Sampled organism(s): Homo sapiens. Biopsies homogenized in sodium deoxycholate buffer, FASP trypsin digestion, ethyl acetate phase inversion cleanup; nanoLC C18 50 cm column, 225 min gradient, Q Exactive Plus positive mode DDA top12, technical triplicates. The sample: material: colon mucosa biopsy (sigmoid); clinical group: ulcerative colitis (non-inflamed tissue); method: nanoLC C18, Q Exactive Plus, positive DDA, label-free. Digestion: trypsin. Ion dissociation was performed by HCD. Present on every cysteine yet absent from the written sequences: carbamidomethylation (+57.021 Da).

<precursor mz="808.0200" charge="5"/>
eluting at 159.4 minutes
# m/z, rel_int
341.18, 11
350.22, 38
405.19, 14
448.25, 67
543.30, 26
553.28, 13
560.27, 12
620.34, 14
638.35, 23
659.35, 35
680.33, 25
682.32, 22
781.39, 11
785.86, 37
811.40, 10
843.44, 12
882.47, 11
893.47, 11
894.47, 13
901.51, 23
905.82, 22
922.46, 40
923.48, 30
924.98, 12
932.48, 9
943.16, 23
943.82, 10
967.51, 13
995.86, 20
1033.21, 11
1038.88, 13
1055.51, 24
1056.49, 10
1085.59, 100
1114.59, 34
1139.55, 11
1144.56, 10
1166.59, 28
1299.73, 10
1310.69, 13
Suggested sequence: IHVSDQELQSANASVDDSRLEELKATLPSPDKLPGFK with an M+1 precursor - strong, 90%
Mods: none
Theoretical neutral mass: 4034.0597 Da
Share of listed intensity explained: 51%
Taxon: Homo sapiens
Measured neutral mass: 4035.064 Da (M+1 peak)
Peak labels: 341.18 = internal PDK; 350.22 = b3; 405.19 = b7^2; 448.25 = y4; 543.30 = y10^2; 560.27 = b10-H2O^2; 638.35 = internal PSPDKL; 680.33 = b6; 894.47 = a8; 901.51 = y8; 922.46 = b8; 943.16 = y26^3; 995.86 = y28^3; 1085.59 = y10; 1299.73 = y12